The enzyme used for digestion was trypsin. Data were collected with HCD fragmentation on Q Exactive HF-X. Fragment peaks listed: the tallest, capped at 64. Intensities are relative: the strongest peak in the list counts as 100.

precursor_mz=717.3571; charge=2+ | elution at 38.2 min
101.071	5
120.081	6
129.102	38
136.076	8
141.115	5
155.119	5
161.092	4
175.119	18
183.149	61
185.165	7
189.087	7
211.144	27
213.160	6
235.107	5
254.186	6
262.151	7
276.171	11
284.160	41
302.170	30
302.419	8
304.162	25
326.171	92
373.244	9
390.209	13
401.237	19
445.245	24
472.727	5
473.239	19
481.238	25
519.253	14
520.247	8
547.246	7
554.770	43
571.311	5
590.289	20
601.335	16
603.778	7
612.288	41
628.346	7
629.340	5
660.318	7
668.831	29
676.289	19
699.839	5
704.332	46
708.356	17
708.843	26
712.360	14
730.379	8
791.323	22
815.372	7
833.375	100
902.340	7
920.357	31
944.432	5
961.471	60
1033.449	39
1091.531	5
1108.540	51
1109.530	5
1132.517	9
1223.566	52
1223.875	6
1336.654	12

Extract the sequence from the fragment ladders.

The precursor appears at m/z 717.3571 with charge 2+; its neutral mass is 1432.700 Da.

In the y series, reading runs from the C-terminus and begins at water plus a proton (19.018):
y1 175.119: +156.101 = R
y2 262.151: +87.032 = S
y3 390.209: +128.058 = Q
y4 519.253: +129.044 = E
y5 590.289: +71.036 = A
y6 704.332: +114.043 = N
y7 833.375: +129.043 = E
y8 961.471: +128.096 = K
y9 1108.540: +147.069 = F
y10 1223.566: +115.026 = D
y11 1336.654: +113.088 = L/I
Final y -> MH+: 97.05 = P

b series read N-terminus first; origin at a proton (1.007):
b2 211.144: +210.137 = a gap (could be L/I + P, in either order)
b3 326.171: +115.027 = D
b4 473.239: +147.068 = F
b5 601.335: +128.096 = K
b6 730.379: +129.044 = E

The assignment is PLDFKENAEQSR, and calculation gives its mass as 1432.695 Da. The mass differences alone cannot distinguish L from I.

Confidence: secure
Peak assignments: 101.07 immonium Q; 120.08 immonium F; 175.12 y1+; 183.15 a2+; 211.14 b2+; 262.15 y2+; 276.17 FK internal; 326.17 b3+; 390.21 y3+; 445.25 a4+; 472.73 y8-NH3++; 473.24 b4+; 481.24 y8++; 519.25 y4+; 554.77 y9++; 590.29 y5+; 601.34 b5+; 603.78 y10-NH3++; 612.29 y10++; 660.32 y11-NH3++; 668.83 y11++; 704.33 y6+; 708.36 prec-H2O++; 708.84 prec-NH3++; 712.36 b6-H2O+; 730.38 b6+; 815.37 y7-H2O+; 833.38 y7+; 961.47 y8+; 1108.54 y9+; 1223.57 y10+; 1336.65 y11+